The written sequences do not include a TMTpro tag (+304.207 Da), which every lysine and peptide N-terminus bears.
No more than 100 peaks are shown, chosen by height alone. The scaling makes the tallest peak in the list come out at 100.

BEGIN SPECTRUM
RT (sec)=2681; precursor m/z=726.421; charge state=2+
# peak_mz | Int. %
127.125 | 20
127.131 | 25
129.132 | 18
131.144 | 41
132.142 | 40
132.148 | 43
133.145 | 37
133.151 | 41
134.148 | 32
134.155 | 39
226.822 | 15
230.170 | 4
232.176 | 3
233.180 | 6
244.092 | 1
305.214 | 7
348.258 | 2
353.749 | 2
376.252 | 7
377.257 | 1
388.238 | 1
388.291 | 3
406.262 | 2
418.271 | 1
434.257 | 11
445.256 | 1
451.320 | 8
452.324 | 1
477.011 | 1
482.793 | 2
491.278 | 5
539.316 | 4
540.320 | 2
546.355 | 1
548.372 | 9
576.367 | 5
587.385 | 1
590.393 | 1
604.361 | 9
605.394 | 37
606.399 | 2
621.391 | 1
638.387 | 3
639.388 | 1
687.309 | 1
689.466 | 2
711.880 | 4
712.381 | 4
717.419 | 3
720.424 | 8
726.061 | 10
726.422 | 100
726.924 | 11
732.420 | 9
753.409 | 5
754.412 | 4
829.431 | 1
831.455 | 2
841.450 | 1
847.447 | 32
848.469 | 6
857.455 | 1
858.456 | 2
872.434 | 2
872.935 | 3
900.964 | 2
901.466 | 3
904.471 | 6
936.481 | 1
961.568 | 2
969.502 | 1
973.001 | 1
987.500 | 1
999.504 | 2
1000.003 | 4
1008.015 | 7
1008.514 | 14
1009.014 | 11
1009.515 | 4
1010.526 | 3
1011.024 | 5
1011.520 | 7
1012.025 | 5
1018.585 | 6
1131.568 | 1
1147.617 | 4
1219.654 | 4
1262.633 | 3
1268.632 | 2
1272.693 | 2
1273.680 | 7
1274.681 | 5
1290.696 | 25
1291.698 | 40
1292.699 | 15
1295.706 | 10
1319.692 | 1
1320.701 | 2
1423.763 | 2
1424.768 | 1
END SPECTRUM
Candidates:
1) EGLQDGPK (0.99)
Chemical formula: C51[13C]14H108N12[15N]4O20 | Bond coverage: 7 of 7 | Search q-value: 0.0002 | Measured neutral mass: 1450.827 Da
Ion assignments:
  127.125 tag reporter
  127.131 tag reporter
  129.132 tag reporter
  131.144 tag reporter
  132.142 tag reporter
  132.148 tag reporter
  133.145 tag reporter
  133.151 tag reporter
  134.148 tag reporter
  134.155 tag reporter
  244.092 internal-QD
  305.214 intact tag
  406.262 a1
  434.257 b1
  451.320 y1
  452.324 y1 M+1
  491.278 b2
  548.372 y2
  576.367 a3
  587.385 y3-18
  604.361 b3
  605.394 y3
  606.399 y3 M+1
  717.419 parent-18^2
  720.424 y4
  726.422 parent^2
  726.924 parent^2 M+1
  732.420 b4
  829.431 b5-18
  831.455 y5-17
  847.447 b5
  904.471 b6
  961.568 y6
  1018.585 y7

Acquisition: For digestion, trypsin was used. MS/MS acquired on Orbitrap Fusion Lumos.